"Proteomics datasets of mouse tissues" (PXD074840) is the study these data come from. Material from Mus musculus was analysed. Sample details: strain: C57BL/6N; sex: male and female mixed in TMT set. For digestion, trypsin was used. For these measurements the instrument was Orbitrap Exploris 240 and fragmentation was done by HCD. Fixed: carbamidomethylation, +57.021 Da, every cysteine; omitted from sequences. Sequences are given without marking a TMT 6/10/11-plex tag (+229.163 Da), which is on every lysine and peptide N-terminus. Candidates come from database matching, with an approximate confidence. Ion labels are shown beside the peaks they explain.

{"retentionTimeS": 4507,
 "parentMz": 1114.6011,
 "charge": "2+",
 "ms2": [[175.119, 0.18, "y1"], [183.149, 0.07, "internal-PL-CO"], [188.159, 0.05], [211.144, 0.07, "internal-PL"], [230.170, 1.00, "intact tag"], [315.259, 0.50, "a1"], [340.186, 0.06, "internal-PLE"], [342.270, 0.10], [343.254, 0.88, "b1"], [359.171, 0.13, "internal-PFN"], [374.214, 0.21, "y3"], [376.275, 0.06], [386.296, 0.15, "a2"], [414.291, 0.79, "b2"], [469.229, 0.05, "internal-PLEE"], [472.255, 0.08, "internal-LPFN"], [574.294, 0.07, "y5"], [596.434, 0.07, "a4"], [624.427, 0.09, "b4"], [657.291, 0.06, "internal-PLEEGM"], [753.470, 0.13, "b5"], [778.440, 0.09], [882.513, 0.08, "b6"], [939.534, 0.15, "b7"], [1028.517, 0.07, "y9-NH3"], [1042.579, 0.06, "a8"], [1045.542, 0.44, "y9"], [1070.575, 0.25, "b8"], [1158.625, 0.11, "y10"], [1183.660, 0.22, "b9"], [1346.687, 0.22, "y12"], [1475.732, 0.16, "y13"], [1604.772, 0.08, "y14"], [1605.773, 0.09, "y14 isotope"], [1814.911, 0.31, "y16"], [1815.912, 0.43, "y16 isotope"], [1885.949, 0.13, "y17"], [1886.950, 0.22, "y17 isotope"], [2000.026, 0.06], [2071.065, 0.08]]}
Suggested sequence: IAPLEEGMLPFNLAEAQR, probability 99%
Mass error: +0.1 ppm
Share of listed intensity explained: 95%
Protein match: Electrogenic aspartate/glutamate antiporter SLC25A13, mitochondrial (Slc25a13, Q9QXX4)
Position in protein: 293-310
Precursor neutral mass: 2227.188 Da